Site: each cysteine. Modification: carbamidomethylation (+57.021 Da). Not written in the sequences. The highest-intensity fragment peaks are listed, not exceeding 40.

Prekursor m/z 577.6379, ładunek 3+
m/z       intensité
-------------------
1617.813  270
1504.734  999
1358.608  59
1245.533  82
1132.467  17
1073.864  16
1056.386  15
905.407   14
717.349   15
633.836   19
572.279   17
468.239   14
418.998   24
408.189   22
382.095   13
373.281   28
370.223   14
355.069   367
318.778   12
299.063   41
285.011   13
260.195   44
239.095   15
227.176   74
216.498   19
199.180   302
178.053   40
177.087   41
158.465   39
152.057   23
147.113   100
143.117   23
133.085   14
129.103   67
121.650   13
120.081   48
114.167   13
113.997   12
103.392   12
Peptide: LLAECEERDIELIK, 90%
Modifications: only the fixed ones
Chemical formula: C74H127N19O26S
Intensity explained: 66%
Bond coverage: 6 of 13
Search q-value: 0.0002
Source protein: Uncharacterized protein YjaG (yjaG, P32680)
Position in protein: 163-176
Protein's organism: Escherichia coli
Measured neutral mass: 1729.892 Da
Order not fixed by the main ion series: E4-E11
Fragment ions: y1+ (147.113), y2+ (260.195), y3+ (373.281), y11++ (717.349), y12+ (1504.734), y13+ (1617.813), b2+ (227.176), b11+ (1358.608), y1-H2O+ (129.103), a2+ (199.180)

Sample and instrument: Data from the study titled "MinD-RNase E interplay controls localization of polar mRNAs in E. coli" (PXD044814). Origin (species): Escherichia coli. Minicells purified and lysed; anti-GFP pull-down of MS2-GFP-bound mRNA-protein complexes; on-bead trypsin digestion, C18 stage tips; nano-UPLC (Easy-nLC1000) 240-min gradient on Q Exactive Plus, HCD; MaxQuant/Perseus analysis. Recorded for this sample: strain: chi1488 (minicell-producing); material: minicells (cell poles); extract: anti-GFP pull-down of MS2-GFP-bound RNA, on-bead tryptic digest. Protease used: trypsin. MS/MS acquired on Q Exactive Plus. Charge deconvolution was applied to those fragments whose charge was readable.